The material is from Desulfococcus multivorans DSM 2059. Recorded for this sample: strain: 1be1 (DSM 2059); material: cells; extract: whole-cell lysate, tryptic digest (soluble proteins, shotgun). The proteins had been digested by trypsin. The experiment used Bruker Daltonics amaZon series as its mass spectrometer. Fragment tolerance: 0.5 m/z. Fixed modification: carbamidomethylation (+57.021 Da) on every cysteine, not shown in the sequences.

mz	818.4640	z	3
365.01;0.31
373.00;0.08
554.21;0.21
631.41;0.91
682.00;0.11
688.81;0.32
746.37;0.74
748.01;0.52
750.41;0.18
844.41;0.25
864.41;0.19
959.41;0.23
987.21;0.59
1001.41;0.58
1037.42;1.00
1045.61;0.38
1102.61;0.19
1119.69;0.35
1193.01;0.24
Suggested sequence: VGLNLRPELVAVNDVNGDAAAFAK [fairly high, 90%]
PTMs: none
Elemental formula: C108H177N31O34
Theoretical neutral mass: 2452.3074 Da
Intensity explained: 41%
Bonds covered: 6 of 23
Protein's organism: Desulfococcus multivorans
Neutral mass: 2452.370 Da
Ions assigned: 365.01 y3, 864.41 y9, 682.00 y14++, 631.41 b12++, 688.81 b13++, 746.37 b14++, 750.41 y8 or b7, 844.41 b16-NH3++ or y17-NH3++